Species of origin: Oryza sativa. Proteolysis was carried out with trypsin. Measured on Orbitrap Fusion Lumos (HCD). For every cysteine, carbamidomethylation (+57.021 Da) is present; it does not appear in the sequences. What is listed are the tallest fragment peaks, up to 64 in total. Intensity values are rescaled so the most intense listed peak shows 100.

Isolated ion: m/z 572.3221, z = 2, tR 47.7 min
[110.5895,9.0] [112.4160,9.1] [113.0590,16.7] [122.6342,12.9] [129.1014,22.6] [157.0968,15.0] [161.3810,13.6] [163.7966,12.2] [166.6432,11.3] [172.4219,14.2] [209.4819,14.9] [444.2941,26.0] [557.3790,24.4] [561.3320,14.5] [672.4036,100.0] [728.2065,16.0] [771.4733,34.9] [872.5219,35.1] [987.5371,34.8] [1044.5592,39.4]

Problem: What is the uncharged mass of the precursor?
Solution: 1142.630 Da = 2 × (m/z − 1.00728).

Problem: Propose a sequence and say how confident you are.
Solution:
1) VGDTVDIVGIR [99%]

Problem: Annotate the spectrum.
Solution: 444.2941 (y4); 557.3790 (y5); 672.4036 (y6); 771.4733 (y7); 872.5219 (y8); 987.5371 (y9); 1044.5592 (y10); 157.0968 (b2); 129.1014 (a2)